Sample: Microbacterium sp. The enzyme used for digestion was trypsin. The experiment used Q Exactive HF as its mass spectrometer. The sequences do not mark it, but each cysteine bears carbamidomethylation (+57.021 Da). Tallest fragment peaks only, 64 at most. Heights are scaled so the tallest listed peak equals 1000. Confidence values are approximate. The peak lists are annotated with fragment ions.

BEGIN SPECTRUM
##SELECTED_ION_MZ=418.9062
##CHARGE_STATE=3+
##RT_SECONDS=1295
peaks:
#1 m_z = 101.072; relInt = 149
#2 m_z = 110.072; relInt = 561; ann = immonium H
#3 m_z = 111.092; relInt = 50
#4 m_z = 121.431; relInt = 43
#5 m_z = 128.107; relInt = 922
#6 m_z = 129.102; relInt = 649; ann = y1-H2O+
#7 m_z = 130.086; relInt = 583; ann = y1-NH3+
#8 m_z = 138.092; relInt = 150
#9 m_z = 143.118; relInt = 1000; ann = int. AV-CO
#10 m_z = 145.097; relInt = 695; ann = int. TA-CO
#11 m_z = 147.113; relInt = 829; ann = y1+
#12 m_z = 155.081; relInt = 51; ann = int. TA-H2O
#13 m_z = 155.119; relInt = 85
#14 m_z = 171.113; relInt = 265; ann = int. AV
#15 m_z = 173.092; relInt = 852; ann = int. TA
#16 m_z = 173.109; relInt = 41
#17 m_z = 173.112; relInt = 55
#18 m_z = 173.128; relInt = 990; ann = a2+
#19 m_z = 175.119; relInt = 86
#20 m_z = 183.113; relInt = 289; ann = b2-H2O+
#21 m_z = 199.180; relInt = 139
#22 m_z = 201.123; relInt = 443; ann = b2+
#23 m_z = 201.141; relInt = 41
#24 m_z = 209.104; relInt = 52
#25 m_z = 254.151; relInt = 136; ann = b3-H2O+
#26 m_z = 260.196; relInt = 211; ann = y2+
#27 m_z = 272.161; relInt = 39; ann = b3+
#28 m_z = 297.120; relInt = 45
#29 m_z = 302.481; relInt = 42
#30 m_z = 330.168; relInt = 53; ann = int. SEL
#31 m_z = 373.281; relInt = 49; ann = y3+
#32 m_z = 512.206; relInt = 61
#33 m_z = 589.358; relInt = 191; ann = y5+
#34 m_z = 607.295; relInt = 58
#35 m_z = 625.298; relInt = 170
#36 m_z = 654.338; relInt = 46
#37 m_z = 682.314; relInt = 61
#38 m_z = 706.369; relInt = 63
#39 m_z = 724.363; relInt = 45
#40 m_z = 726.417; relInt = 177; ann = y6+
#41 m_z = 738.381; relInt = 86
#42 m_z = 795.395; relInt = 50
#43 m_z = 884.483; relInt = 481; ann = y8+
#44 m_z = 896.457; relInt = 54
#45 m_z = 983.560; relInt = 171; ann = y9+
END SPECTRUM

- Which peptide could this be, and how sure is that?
  VTAVGTHSELLK - 99%

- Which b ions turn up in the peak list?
  b2 and b3.